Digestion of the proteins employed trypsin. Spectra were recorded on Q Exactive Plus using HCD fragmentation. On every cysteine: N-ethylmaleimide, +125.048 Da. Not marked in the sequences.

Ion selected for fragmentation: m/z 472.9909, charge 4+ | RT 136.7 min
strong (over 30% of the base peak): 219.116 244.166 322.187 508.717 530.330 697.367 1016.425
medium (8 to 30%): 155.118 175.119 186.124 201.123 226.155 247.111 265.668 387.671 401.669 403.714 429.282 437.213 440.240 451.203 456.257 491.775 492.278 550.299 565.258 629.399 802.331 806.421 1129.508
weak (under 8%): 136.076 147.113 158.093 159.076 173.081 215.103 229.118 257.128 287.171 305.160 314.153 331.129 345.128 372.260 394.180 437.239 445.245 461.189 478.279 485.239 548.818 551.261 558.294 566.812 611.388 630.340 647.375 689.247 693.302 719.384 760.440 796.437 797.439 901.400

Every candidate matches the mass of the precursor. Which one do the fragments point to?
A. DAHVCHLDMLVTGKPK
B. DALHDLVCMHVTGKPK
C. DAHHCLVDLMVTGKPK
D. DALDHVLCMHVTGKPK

C (DAHHCLVDLMVTGKPK). Matched ions (b and y): 11 for A, 8 for B, 19 for C and 7 for D.

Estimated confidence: very high, 99%
Peak assignments:
| m/z | ion |
|---|---|
| 147.113 | y1 |
| 159.076 | a2 |
| 186.124 | int(GK) |
| 201.123 | int(VT) |
| 215.103 | int(VD) |
| 226.155 | y2-H2O |
| 229.118 | int(DL) |
| 244.166 | y2 |
| 265.668 | y5 2+ |
| 287.171 | int(TGK) |
| 345.128 | b5 2+ |
| 372.260 | y3 |
| 401.669 | b6 2+ |
| 429.282 | y4 |
| 445.245 | int(LMVT) |
| 451.203 | b7 2+ |
| 461.189 | b4 |
| 508.717 | b8 2+ |
| 530.330 | y5 |
| 565.258 | b9 2+ |
| 611.388 | y6-H2O |
| 629.399 | y6 |
| 689.247 | b5 |
| 760.440 | y7 |
| 802.331 | b6 |
| 901.400 | b7 |
| 1016.425 | b8 |
| 1129.508 | b9 |